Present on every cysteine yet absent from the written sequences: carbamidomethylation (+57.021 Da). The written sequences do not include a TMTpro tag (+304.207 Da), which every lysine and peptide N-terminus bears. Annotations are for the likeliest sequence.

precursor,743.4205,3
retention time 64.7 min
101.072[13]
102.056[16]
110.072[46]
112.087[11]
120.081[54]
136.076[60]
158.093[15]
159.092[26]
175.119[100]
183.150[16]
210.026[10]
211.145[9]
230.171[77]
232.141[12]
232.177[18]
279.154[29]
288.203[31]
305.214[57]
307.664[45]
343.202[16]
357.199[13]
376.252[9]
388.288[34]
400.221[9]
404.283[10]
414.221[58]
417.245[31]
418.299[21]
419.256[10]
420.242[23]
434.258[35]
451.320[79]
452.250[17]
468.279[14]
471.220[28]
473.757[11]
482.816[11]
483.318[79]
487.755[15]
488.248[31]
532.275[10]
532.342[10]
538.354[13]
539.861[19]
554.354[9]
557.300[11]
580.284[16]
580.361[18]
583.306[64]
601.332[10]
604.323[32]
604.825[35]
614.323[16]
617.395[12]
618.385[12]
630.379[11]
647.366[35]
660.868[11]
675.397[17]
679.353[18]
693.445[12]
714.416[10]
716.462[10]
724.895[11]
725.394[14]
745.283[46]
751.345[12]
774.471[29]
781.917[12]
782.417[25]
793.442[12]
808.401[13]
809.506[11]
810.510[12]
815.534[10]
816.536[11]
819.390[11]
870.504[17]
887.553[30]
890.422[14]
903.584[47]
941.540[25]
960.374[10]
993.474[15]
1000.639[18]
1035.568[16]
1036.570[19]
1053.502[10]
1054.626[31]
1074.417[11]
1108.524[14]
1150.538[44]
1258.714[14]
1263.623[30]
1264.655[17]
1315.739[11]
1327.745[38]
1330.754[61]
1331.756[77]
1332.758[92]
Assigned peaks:
- y1, 175.119
- y2, 288.203
- y3, 417.245
- y4, 532.275
- y7, 819.390
- y8, 890.422
- y10, 1150.538
- y11, 1263.623
- b3^2, 483.318
- b4^2, 539.861
- y1-17, 158.093
- y3-17, 400.221
- imm(E), 102.056
- imm(R-17), 112.087
- imm(Y), 136.076
- intact tag, 305.214
Candidate: KIDIPYAASEDELR
P(correct): 98%
Elemental formula: C87[13C]14H164N20[15N]4O31
Theoretical neutral mass: 2227.2345 Da
Bond coverage: 8 of 13
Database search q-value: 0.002
Order not shown by the fragments: K1-D3, P5-Y6, A8-E10

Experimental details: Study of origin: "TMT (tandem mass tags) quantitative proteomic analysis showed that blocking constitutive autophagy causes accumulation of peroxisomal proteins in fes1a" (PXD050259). The sample was taken from Arabidopsis thaliana. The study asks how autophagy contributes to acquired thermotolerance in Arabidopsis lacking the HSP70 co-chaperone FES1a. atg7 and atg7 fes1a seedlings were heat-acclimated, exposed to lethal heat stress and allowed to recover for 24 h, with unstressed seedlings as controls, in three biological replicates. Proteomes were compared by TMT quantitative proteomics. Experimental condition: material: seedlings; medium: MS solid medium. Digestion: trypsin. Fragment spectra were generated by HCD and measured on Q Exactive HF.